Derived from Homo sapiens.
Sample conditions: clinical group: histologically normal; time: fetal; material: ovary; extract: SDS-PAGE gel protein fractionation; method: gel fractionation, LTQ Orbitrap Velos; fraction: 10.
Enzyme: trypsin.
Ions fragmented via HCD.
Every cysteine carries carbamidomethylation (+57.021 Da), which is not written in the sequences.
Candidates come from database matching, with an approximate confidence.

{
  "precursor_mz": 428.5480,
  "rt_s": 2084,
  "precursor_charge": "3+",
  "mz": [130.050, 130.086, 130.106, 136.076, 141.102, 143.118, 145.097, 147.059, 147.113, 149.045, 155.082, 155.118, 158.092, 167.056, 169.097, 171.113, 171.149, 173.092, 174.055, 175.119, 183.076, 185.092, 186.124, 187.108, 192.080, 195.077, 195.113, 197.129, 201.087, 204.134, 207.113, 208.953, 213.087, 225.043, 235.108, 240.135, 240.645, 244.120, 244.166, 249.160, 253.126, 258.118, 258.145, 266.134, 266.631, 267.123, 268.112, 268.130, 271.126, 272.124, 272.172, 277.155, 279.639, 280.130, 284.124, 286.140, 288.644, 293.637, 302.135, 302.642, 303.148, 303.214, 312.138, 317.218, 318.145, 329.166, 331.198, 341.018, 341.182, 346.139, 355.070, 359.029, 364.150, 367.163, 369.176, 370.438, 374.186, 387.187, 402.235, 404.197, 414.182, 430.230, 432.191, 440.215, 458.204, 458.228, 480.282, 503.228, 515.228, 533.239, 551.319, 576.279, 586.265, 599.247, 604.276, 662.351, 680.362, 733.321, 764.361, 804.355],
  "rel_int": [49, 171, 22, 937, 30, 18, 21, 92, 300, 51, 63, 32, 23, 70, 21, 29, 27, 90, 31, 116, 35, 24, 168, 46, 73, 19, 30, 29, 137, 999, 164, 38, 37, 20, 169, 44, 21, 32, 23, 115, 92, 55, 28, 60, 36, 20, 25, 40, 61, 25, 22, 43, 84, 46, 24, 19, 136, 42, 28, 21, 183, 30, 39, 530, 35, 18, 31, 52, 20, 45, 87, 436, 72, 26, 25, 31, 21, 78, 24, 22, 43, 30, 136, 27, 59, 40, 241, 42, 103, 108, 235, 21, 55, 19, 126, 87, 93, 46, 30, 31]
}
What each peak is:
* 147.113 = y(1) +K
* 204.134 = y(2) +G
* 317.218 = y(3) +L
* 480.282 = y(4) +Y
* 240.645 = y(4)^2
* 551.319 = y(5) +A
* 680.362 = y(6) +E
* 303.148 = b(2) +(+43.01)-MK
* 432.191 = b(3) +E
* 533.239 = b(4) +T
* 267.123 = b(4)^2
* 604.276 = b(5) +A
* 302.642 = b(5)^2
* 733.321 = b(6) +E
* 367.163 = b(6)^2
* 804.355 = b(7) +A
* 130.086 = y(1)-NH3
* 186.124 = y(2)-H2O
* 187.108 = y(2)-NH3
* 662.351 = y(6)-H2O
* 414.182 = b(3)-H2O
* 515.228 = b(4)-H2O
* 258.118 = b(4)-H2O^2
* 586.265 = b(5)-H2O
* 293.637 = b(5)-H2O^2
* 147.059 = a(1)
* 404.197 = a(3)
* 576.279 = a(5)
* 143.118 = int. LG-CO
* 145.097 = int. TA-CO
* 155.082 = int. TA-H2O
* 171.113 = int. LG
* 173.092 = int. TA
* 183.076 = int. AE-H2O
* 201.087 = int. AE
* 207.113 = int. AY-CO
* 235.108 = int. AY
* 240.135 = int. KE-H2O
* 249.160 = int. YL-CO
* 258.145 = int. KE
* 272.124 = int. AEA
* 277.155 = int. YL
* 284.124 = int. ETA-H2O
* 302.135 = int. ETA
* 346.139 = int. EAY-H2O
* 364.150 = int. EAY
* 430.230 = int. KETA
* 136.076 = Y immonium
Putative peptide: (+43.01)-MKETAEAYLGK
Conf.: 0.99
Lower-ranked matches: nothing close
Elemental formula: C55H90N14O19S; Explained intensity: 71%; Bond coverage: 9 of 10; From protein: Endoplasmic reticulum chaperone BiP (HSPA5, P11021); Residues: 153-163; Residues the ladder does not order: M1-K2